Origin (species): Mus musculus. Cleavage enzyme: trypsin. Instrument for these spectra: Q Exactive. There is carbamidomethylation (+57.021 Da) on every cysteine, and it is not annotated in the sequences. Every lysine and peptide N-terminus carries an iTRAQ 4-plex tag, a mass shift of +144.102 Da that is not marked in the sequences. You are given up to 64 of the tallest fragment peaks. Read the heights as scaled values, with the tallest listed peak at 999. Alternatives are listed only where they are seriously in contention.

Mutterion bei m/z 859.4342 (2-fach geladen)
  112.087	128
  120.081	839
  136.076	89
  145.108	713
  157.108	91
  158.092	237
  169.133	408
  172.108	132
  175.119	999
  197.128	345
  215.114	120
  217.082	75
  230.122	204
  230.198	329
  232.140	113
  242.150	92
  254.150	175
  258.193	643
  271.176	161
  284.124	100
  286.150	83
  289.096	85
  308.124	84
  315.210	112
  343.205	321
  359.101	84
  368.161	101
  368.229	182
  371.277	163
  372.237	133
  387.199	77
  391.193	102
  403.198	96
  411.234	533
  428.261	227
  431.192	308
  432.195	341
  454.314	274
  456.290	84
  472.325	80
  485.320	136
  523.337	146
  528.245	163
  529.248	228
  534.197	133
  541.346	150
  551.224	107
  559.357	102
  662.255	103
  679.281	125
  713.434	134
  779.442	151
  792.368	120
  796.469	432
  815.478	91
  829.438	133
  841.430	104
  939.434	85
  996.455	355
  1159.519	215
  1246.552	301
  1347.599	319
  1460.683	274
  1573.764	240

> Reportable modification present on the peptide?
No, none.

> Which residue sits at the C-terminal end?
Arginine, written R.

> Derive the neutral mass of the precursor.
1716.854 Da. Working: subtract the proton mass 1.00728 from the m/z, then multiply by 2.

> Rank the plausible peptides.
1) LLTSYGFIQCSER: 0.99

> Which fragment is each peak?
ion	m/z
immonium R-NH3	112.087
immonium F	120.081
immonium Y	136.076
tag ion	145.108
y1-H2O	157.108
y1-NH3	158.092
y1	175.119
internal SE	217.082
a1	230.198
internal IQ	242.150
b1	258.193
y2-H2O	286.150
internal QC	289.096
internal SYG	308.124
internal YGF	368.161
b2	371.277
y3	391.193
b3-H2O	454.314
b3	472.325
y4-NH3	534.197
b4-H2O	541.346
y4	551.224
b4	559.357
y5-NH3	662.255
y5	679.281
b6	779.442
y6	792.368
y7	939.434
y8	996.455
y9	1159.519
y10	1246.552
y11	1347.599
y12	1460.683

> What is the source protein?
Cold shock domain-containing protein E1 (Csde1, Q91W50), residues 33 to 45.

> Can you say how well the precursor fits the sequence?
Theory gives m/z 859.4386; the error is then -5.1 ppm.

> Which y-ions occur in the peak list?
y1, y3, y4, y5, y6, y7, y8, y9, y10, y11 and y12.